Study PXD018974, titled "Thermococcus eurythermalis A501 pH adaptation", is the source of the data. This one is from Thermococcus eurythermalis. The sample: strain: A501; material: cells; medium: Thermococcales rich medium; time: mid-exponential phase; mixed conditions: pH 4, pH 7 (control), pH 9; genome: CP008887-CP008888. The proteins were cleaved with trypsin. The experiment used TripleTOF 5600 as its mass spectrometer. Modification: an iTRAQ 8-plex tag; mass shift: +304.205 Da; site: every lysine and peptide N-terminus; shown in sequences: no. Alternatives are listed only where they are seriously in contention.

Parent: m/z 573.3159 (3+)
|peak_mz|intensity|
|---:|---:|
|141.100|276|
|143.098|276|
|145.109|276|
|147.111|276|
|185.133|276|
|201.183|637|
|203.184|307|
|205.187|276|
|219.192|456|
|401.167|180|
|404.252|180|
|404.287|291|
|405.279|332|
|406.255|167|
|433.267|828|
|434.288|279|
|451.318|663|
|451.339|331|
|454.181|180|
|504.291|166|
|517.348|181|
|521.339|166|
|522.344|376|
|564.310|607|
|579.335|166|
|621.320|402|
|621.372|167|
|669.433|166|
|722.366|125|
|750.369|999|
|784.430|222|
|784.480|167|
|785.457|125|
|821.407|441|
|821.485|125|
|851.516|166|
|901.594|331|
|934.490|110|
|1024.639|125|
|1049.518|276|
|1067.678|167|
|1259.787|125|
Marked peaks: 750.369 (b4); 433.267 (b1); 451.318 (y1); 564.310 (b2); 821.407 (b5); 621.320 (b3); 522.344 (y2); 405.279 (a1); 434.288 (y1-NH3); 1049.518 (b7); 784.430 (y4); 722.366 (a4); 934.490 (b6)
Suggested sequence: QMGEAIDFAK (confidence 99%)
Elemental formula: C62[13C]14H124N18[15N]2O22S | Monoisotopic mass: 1716.9330 Da | Precursor error: -4.2 ppm | Source protein: Tyrosine--tRNA ligase (tyrS, A0A097QUX7) | Precursor neutral mass: 1716.926 Da | Stretches of unproven order: none